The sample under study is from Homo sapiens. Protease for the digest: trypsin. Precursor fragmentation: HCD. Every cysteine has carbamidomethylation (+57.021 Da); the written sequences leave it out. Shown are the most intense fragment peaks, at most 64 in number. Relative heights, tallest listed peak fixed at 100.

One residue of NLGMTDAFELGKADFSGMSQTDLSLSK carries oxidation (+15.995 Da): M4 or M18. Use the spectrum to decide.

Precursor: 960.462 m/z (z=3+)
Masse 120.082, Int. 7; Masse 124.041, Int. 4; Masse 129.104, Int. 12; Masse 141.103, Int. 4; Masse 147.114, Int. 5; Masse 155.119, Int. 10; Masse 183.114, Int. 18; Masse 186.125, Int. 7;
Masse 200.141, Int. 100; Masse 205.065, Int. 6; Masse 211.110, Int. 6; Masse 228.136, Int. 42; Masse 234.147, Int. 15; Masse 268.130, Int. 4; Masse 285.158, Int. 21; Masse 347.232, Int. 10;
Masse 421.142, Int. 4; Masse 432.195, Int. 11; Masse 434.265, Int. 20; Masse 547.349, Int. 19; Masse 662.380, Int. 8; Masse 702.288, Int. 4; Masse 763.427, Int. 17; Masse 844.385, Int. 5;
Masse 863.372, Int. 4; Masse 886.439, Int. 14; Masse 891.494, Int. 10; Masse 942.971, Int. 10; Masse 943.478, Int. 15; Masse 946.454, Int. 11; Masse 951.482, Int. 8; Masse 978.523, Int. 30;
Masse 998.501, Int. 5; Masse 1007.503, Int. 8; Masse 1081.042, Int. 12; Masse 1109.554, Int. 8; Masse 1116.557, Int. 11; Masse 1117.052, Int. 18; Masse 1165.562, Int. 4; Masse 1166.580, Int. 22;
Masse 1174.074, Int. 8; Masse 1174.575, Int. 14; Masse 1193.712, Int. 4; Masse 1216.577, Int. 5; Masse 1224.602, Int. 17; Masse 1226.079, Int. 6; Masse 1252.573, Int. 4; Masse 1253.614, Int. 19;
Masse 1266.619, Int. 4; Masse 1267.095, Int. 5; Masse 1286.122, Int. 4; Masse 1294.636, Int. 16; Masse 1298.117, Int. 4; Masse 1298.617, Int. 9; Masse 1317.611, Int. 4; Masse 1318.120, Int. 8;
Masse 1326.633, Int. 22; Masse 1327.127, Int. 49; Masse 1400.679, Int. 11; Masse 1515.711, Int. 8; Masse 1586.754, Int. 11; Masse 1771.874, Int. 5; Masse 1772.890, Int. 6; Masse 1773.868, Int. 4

y11 at 1166.580, y23 2+ at 1224.602 and y12 at 1253.614 will fit M4 but will not fit M18. NLGM(+15.99)TDAFELGKADFSGMSQTDLSLSK, modified at M4.

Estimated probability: 99%
Matched peaks:
200.14	a2
1327.13	y25 2+ M+1
228.14	b2
978.52	y9
1326.63	y25 2+
1166.58	y11
285.16	b3
434.27	y4
1253.61	y12
547.35	y5
1117.05	y21 2+ M+1
763.43	y7
1224.60	y23 2+
234.15	y2
943.48	y18 2+ M+1
886.44	y17 2+
1174.58	y22 2+ M+1
1081.04	y20 2+
129.10	y1-H2O
1400.68	y13
432.20	b4
1116.56	y21 2+
1586.75	y15
891.49	y8
942.97	y18 2+
347.23	y3
1298.62	y24 2+ M+1
1109.55	y10
1318.12	y25-NH3 2+
662.38	y6
1007.50	y19 2+
1174.07	y22 2+
1515.71	y14
186.13	internal-GK
120.08	Imm-F
1772.89	y17 M+1
205.07	internal-GM(+15.99)
211.11	b2-NH3
1771.87	y17
147.11	y1
998.50	y19-H2O 2+
1165.56	y22-NH3 2+
1298.12	y24 2+
268.13	b3-NH3
421.14	internal-GM(+15.99)TD
1317.61	y25-H2O 2+
702.29	b7-NH3